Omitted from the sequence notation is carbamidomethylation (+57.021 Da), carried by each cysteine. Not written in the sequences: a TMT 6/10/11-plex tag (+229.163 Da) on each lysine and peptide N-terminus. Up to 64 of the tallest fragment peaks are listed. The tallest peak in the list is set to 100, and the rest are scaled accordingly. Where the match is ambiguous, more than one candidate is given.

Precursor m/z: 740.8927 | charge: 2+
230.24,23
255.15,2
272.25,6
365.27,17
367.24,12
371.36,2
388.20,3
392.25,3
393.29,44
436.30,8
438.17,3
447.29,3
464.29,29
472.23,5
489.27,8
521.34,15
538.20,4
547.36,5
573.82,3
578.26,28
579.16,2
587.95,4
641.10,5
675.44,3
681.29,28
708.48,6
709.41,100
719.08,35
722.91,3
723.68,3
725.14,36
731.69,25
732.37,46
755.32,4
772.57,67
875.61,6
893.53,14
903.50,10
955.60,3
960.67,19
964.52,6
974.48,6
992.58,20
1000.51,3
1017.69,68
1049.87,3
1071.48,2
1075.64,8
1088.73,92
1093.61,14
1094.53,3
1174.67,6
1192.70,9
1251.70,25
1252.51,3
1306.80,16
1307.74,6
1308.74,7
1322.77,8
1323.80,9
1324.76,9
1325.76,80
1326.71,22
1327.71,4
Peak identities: b5 at 709.41 | y11 at 1088.73 | y10 at 1017.69 | y7 at 772.57 | precursor-H2O^2+ at 732.37 | b1 at 393.29 | b2 at 464.29 | b4 at 578.26 | b8 at 992.58 | y9 at 960.67 | a1 at 365.27 | b11 at 1306.80 | b3 at 521.34 | b9 at 1093.61 | b7 at 893.53 | y8 at 903.50 | b10 at 1192.70 | a2 at 436.30 | y4 at 489.27 | b9-H2O at 1075.64 | b11 M+1 at 1307.74 | y2-NH3 at 272.25 | a8 at 964.52 | b8-H2O at 974.48 | b10-H2O at 1174.67 | b7-H2O at 875.61 | y6 at 675.44 | b9 M+1 at 1094.53 | y3 at 388.20 | y10-NH3 at 1000.51 | b4 M+1 at 579.16 | y3-NH3 at 371.36
Interpretation: YAGGMPSVTVNR
Assignment confidence: 0.99
Other candidates: none found
PTMs: only the fixed ones
Molecular formula: C61[13C]4H106N17[15N]O19S
Calculated monoisotopic mass: 1479.7707 Da
Precursor mass error: +0.1 ppm
Backbone bonds with an ion: 11 of 11
Protein: E3 ubiquitin-protein ligase HERC2 (PAPYR_6903, A0ABQ8UH86)
Protein positions: 3778-3789
Taxon: Paratrimastix pyriformis
Residues the ladder does not order: none

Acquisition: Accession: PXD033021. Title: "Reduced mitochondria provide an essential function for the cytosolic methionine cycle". Taxonomy: Paratrimastix pyriformis. The sample: material: cells; tmt channels: differential centrifugation subcellular fractions (LOPIT). Digestion: trypsin. Instrument: Orbitrap Fusion (fragmentation by CID). Low-resolution MS/MS; allow 0.5 m/z on fragment masses.